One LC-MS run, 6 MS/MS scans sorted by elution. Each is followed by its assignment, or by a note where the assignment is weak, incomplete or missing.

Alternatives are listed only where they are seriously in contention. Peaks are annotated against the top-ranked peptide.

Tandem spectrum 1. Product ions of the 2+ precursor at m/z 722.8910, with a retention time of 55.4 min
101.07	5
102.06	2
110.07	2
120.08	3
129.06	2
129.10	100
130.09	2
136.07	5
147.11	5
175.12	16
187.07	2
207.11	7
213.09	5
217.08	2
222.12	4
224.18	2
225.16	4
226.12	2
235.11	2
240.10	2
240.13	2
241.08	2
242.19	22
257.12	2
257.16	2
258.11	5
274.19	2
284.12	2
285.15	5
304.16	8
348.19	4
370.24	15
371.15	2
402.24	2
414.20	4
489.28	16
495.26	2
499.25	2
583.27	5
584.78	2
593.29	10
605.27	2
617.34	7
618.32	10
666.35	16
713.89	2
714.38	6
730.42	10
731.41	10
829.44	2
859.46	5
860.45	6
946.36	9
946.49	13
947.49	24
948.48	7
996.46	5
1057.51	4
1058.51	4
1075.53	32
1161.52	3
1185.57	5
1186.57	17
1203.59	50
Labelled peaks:
imm(Q)	101.07
imm(E)	102.06
y1	175.12
int Q[+0.9840]S	217.08
b2-18	224.18
b2-17	225.16
b2	242.19
y2-17	257.16
int QQ[+0.9840]	258.11
y2	274.19
b3	370.24
y3	402.24
y4	489.28
y10-18^2+	593.29
y11^2+	666.35
p-17^2+	714.38
y6	730.42
y7	859.46
y8	946.49
y9-17	1058.51
y9	1075.53
y10-18	1185.57
y10-17	1186.57
y10	1203.59
Leading candidate: LKQQ[+0.9840]SELQSQVR [likely]; or LKQQSELQ[+0.9840]SQVR [unlikely]
The fragments leave the site open.

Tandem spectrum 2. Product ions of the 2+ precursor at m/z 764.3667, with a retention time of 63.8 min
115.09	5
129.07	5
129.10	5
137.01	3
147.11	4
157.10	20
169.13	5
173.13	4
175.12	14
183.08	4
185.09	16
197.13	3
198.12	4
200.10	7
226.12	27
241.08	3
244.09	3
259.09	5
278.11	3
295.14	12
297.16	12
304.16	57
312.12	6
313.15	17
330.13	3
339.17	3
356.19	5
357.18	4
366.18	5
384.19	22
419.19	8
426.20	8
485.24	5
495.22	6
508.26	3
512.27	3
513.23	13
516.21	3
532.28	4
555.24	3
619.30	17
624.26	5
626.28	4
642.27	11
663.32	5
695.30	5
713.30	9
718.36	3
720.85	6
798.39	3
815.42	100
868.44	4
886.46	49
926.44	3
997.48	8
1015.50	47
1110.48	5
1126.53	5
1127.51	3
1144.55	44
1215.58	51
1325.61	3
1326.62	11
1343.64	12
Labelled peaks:
a2	157.10
int PV-28	169.13
y1	175.12
b2	185.09
int PV	197.13
int PQ-28	198.12
int QA	200.10
int PQ	226.12
int Q[+0.9840]E-18	241.08
int Q[+0.9840]E	259.09
b3-18	295.14
int PQA	297.16
y2	304.16
int AQ[+0.9840]E-18	312.12
b3	313.15
int AQ[+0.9840]E	330.13
a4	356.19
b4-18	366.18
b4	384.19
y3	419.19
int PQAQ[+0.9840]	426.20
a5	485.24
b5-18	495.22
y9^2+	508.26
b5	513.23
int PQAQ[+0.9840]E	555.24
y5	619.30
b6-18	624.26
int PQAQ[+0.9840]EA	626.28
b6	642.27
y12-18^2+	663.32
b7-18	695.30
b7	713.30
y6	718.36
y13^2+	720.85
y7-17	798.39
y7	815.42
y8-18	868.44
y8	886.46
y9	1015.50
y10-18	1126.53
y10-17	1127.51
y10	1144.55
y11	1215.58
y12-17	1326.62
y12	1343.64
Leading candidate: SPQAQ[+0.9840]EAPVSIDER [confident]
Mods: deamidation on Q5 | Elemental formula: C63H102N18O26 | Stretches of unproven order: S10-I11

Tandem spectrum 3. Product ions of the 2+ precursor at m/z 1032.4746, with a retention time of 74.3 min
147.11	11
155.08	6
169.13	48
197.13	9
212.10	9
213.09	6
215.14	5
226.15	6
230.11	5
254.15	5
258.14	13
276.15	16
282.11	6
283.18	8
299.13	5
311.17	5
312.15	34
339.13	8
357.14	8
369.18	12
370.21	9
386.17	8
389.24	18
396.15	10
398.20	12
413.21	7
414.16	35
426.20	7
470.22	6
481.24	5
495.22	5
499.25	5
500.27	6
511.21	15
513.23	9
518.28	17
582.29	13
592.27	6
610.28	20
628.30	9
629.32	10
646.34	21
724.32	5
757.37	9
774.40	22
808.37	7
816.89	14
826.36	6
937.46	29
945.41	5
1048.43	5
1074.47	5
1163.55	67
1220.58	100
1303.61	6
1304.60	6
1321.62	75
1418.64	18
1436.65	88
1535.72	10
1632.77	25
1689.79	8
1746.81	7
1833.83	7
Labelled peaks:
y1	147.11
int GP	155.08
int PV-28	169.13
int PV	197.13
b2-18	212.10
b2-17	213.09
b2	230.11
int GPV	254.15
y2-18	258.14
y2	276.15
b3-18	299.13
int GGPV	311.17
int PVD	312.15
b4-17	357.14
int GPVD	369.18
int QQE	386.17
y3	389.24
b5-17	414.16
int PVDTG	470.22
int QQEL	499.25
y4-18	500.27
b6-17	511.21
y4	518.28
y9^2+	582.29
b7-17	610.28
y5-17	629.32
y5	646.34
b8-18	724.32
y6-17	757.37
y6	774.40
y14-17^2+	808.37
y14^2+	816.89
b9-17	826.36
y7	937.46
y9	1163.55
y10	1220.58
y11-18	1303.61
y11-17	1304.60
y11	1321.62
y12-18	1418.64
y12	1436.65
y13	1535.72
y14	1632.77
y15	1689.79
y16	1746.81
y17	1833.83
Leading candidate: QTSGGPVDTGPEYQQELEK at M+1 [probable]
Mods: none | Elemental formula: C87H135N23O35 | Stretches of unproven order: Q1-T2, P11-E12

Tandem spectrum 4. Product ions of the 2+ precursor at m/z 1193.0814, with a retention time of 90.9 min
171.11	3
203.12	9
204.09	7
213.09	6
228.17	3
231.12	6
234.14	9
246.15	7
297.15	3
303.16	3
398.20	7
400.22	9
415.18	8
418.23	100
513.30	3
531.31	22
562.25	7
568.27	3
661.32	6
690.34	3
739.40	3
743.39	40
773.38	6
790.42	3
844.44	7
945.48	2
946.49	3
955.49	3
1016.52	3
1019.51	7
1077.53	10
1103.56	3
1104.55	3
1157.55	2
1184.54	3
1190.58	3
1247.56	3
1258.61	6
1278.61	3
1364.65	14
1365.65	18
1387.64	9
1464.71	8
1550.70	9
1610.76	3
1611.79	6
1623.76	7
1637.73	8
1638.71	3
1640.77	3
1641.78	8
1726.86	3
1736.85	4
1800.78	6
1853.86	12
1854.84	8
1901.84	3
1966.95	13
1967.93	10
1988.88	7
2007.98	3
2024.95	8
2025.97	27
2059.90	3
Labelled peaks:
a2	203.12
int PD	213.09
int VK	228.17
b2	231.12
y2	234.14
y3-18	303.16
y4-18	400.22
int PTTD	415.18
y4	418.23
y5-18	513.30
y5	531.31
int PTTDF	562.25
int PTTDFV	661.32
y7	743.39
b7	773.38
y8	844.44
y9	945.48
y9 M+1	946.49
y10	1016.52
b9	1019.51
y11	1103.56
y11 M+1	1104.55
y12	1190.58
y14	1364.65
y14 M+1	1365.65
y16	1610.76
b16-17	1623.76
b16	1640.77
b16 M+1	1641.78
y20	2024.95
Leading candidate: MVKPTTDFVSSSSATTPDIPSSK at M+2 [probable]
Mods: none | Elemental formula: C102H167N25O38S | Stretches of unproven order: M1-V2, P4-D7, F8-V9, P17-D18, P20-S21, S22-K23

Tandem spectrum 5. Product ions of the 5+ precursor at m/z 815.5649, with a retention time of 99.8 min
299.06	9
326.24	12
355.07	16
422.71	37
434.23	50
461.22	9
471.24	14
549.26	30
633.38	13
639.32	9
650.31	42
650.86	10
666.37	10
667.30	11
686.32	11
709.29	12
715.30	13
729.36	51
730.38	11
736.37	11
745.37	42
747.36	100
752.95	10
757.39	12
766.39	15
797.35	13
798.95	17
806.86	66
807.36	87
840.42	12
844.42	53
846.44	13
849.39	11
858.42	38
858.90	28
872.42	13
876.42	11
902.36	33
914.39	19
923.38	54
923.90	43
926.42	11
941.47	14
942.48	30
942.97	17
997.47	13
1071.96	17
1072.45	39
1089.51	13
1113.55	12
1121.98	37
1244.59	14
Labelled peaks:
y8^2+	422.71
y4	434.23
int PEPH	461.22
y5	549.26
y6	650.31
b6	667.30
b13^2+	715.30
y7-18	729.36
y15-98^2+	745.37
y7	747.36
y8	844.42
y17-98^2+	858.42
b17-18^2+	914.39
b17^2+	923.38
b20-18^2+	1071.96
b20-17^2+	1072.45
y11-98	1113.55
b21-17^2+	1121.98
Leading candidate: EETGHLMQAEDTSHHAAPMSVPEPHAATVS[+79.9663]PPTDGTTR at M+1 [likely]; or EETGHLMQAEDTSHHAAPMSVPEPHAAT[+79.9663]VSPPTDGTTR at M+1 [unlikely]
The fragments leave the site open.

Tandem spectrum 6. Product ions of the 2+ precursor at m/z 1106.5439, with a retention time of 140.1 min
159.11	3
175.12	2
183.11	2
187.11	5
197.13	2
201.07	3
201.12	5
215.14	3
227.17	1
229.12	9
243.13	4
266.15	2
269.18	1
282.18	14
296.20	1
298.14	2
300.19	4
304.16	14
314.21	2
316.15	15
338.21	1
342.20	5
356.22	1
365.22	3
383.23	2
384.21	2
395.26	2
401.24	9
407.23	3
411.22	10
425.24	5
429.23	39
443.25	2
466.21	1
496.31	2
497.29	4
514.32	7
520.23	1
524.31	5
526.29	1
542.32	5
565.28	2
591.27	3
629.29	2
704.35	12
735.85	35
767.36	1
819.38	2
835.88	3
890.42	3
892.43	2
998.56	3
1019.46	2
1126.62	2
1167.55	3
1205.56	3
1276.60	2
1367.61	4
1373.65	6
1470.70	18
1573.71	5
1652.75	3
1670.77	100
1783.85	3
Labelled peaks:
int SV-28	159.11
y1	175.12
b2-18	183.11
int SV	187.11
int PC	201.07
b2	201.12
int EI-28	215.14
int VE	229.12
int EI	243.13
int PPA	266.15
b3-18	282.18
int SVE-18	298.14
b3	300.19
y2	304.16
int SVE	316.15
int VEI	342.20
int PPAV	365.22
a4	401.24
b4-18	411.22
b4	429.23
int PCPPA	466.21
a5	514.32
y4	520.23
b5-18	524.31
b5	542.32
int PCPPAV	565.28
y5	591.27
y6	704.35
y14^2+	735.85
y7	819.38
y16^2+	835.88
y8	890.42
y17^2+	892.43
y9	1019.46
y11	1205.56
y12	1276.60
y13	1373.65
y14	1470.70
y15	1573.71
y16-18	1652.75
y16	1670.77
y17	1783.85
Leading candidate: LSVEIPCPPAVSEADLATDER [confident]
Mods: none | Elemental formula: C94H154N24O35S | Stretches of unproven order: L1-S2, V11-S12, T18-D19

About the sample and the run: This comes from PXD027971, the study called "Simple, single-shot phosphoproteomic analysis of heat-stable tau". Species in the dataset: Macaca mulatta and Rattus norvegicus. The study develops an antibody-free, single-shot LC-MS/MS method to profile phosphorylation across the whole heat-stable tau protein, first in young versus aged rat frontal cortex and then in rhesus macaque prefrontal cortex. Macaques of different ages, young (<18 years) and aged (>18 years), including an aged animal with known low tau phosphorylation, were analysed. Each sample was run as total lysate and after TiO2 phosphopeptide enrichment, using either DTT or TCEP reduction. Sample details: material: dorsolateral prefrontal cortex; time: 15.5 years of age; age group: young; extract: heat-stable fraction, total lysate (unenriched). Proteolytic enzyme: trypsin. Run on Q Exactive.